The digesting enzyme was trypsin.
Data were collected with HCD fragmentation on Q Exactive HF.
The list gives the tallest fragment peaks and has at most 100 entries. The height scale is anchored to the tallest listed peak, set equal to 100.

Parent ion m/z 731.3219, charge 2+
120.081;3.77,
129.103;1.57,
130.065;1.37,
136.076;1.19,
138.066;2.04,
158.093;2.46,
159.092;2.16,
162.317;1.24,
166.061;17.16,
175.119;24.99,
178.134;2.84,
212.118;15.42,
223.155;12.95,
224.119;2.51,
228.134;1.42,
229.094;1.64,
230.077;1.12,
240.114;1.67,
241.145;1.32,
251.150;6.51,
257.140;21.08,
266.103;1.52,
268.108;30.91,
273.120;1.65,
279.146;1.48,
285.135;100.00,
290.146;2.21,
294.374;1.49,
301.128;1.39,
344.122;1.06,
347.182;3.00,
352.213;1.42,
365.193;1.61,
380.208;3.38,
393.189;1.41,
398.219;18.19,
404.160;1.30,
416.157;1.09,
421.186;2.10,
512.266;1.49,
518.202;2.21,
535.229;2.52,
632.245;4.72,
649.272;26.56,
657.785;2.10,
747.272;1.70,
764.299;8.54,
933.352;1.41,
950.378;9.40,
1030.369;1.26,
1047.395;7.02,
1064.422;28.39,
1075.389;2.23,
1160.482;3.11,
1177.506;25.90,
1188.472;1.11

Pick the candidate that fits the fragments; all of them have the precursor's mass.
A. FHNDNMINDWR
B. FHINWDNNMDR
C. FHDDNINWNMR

Best fit: B
Matches (b and y ions) = 4 for A, 13 for B and 4 for C.

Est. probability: 0.99
Identified fragments:
120.081	Imm-F
158.093	y1-NH3+
159.092	Imm-W
175.119	y1+
223.155	int HI-CO
228.134	int IN
229.094	int NN
230.077	int DN
251.150	int HI
257.140	a2+
273.120	y2-NH3+
285.135	b2+
290.146	y2+
301.128	int NW
344.122	int DNN
365.193	int HIN
380.208	b3-H2O+
398.219	b3+
404.160	y3-NH3+
416.157	int NWD
421.186	y3+
512.266	b4+
518.202	y4-NH3+
535.229	y4+
632.245	y5-NH3+
649.272	y5+
657.785	y10++
747.272	y6-NH3+
764.299	y6+
933.352	y7-NH3+
950.378	y7+
1047.395	y8-NH3+
1064.422	y8+
1160.482	y9-NH3+
1177.506	y9+